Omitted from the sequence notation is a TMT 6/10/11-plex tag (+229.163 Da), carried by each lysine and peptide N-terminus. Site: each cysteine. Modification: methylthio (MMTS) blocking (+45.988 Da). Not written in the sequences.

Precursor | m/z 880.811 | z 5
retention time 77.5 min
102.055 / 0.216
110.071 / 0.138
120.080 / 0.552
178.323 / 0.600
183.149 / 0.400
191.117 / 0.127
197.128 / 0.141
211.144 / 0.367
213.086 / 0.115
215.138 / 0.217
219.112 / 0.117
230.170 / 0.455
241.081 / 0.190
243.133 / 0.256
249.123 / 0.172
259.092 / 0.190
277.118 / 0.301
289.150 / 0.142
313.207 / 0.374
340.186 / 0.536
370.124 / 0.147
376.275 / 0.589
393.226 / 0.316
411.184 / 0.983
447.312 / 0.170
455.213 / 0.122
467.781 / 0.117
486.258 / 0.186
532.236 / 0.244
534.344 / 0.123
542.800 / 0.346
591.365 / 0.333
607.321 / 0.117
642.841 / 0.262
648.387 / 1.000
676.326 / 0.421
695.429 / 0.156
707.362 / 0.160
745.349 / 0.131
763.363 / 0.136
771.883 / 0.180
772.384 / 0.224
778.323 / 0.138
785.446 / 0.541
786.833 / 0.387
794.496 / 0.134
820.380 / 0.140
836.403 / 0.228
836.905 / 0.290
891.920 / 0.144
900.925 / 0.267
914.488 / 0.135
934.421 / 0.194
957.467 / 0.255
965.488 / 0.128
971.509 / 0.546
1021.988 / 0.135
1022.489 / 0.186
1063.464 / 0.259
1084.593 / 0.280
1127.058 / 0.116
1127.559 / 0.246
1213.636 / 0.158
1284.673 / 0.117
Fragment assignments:
* 376.275 = y1
* 447.312 = y2
* 534.344 = y3
* 591.365 = y4
* 648.387 = y5
* 785.446 = y6
* 393.226 = y6++
* 914.488 = y7
* 971.509 = y8
* 486.258 = y8++
* 1084.593 = y9
* 542.800 = y9++
* 1213.636 = y10
* 607.321 = y10++
* 1284.673 = y11
* 642.841 = y11++
* 707.362 = y12++
* 771.883 = y13++
* 836.403 = y14++
* 900.925 = y15++
* 957.467 = y16++
* 1021.988 = y17++
* 1127.058 = y19++
* 411.184 = b1
* 676.326 = b4
* 763.363 = b5
* 820.380 = b6
* 934.421 = b7
* 1063.464 = b8
* 891.920 = y15-H2O++
* 745.349 = b5-H2O
* 965.488 = b8-H3PO4
* 183.149 = internal PL-CO
* 191.117 = internal FA-CO
* 211.144 = internal PL
* 213.086 = internal DP
* 215.138 = internal EL-CO
* 219.112 = internal FA
* 241.081 = internal EE-H2O
* 243.133 = internal EL
* 249.123 = internal FE-CO
* 259.092 = internal EE
* 277.118 = internal FE
* 340.186 = internal PLE
* 455.213 = internal ELDP
* 102.055 = imm(E)
* 110.071 = imm(H)
* 120.080 = imm(F)
* 230.170 = cleaved tag
* 772.384 = y13++ 13C
* 836.905 = y14++ 13C
* 1022.489 = y17++ 13C
* 1127.559 = y19++ 13C
Putative peptide: T[Phospho]PPASGNEM[Oxidation]TNFAFELDPLELEEEEAELGEHGGSAK
Conf.: 0.99
Elemental formula: C181[13C]8H290N43[15N]2O71PS
Backbone bonds with an ion: 24 of 35
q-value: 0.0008
Peptide ends: one end was not made by the enzyme
Order taken from the database: P2-A4, M9-D17, P18-L19

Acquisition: The material is from Mus musculus. Proteins were digested with trypsin. The measurements were made on Orbitrap Fusion Lumos.